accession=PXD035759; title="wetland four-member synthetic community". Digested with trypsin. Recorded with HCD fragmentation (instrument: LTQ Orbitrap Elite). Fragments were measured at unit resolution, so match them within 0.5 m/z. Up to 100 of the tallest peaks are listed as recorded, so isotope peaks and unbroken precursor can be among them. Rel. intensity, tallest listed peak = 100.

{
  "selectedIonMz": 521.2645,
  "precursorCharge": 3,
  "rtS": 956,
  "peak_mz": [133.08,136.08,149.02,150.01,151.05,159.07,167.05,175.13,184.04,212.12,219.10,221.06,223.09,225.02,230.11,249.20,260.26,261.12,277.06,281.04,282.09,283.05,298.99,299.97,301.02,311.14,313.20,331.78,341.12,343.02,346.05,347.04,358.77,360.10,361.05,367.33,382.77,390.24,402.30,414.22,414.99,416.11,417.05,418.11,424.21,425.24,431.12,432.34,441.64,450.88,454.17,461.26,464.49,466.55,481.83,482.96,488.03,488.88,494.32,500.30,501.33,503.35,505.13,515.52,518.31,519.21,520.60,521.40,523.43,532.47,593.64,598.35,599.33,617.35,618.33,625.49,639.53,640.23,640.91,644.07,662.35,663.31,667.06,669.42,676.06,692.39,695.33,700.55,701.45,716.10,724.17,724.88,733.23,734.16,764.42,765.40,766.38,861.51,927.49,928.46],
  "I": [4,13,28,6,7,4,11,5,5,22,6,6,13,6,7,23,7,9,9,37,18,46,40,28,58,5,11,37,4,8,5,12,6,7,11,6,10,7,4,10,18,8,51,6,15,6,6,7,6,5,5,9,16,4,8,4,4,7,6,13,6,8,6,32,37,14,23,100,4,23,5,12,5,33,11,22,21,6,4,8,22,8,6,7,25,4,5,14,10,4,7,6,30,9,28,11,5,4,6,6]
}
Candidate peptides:
1. PNTWTTKAPM[Oxidation]ATAR (confidence 99%)
Chemical formula: C67H108N20O21S
Precursor mass error: -0.1 ppm
Matched intensity: 21%
Bond coverage: 9 of 13
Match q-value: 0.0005
From protein: Kelch repeat protein (Ccel_0108, B8I4E2)
Residues: 31-44
Cleavage: one end was not made by the enzyme
Stretches of unproven order: P1-N2, P9-A11, T12-A13
Marked peaks: y1 (175.13), y3 (347.04), y6 (662.35), y6²⁺ (331.78), y7²⁺ (367.33), y8 (861.51), y9²⁺ (481.83), y10²⁺ (532.47), y11²⁺ (625.49), y12²⁺ (676.06), b2 (212.12), b3 (313.20), b8²⁺ (450.88), y10-H2O²⁺ (523.43), a2 (184.04), y13²⁺ or y7 (733.23), precursor-H2O³⁺ (515.52), imm W (159.07), y6 M+1 (663.31)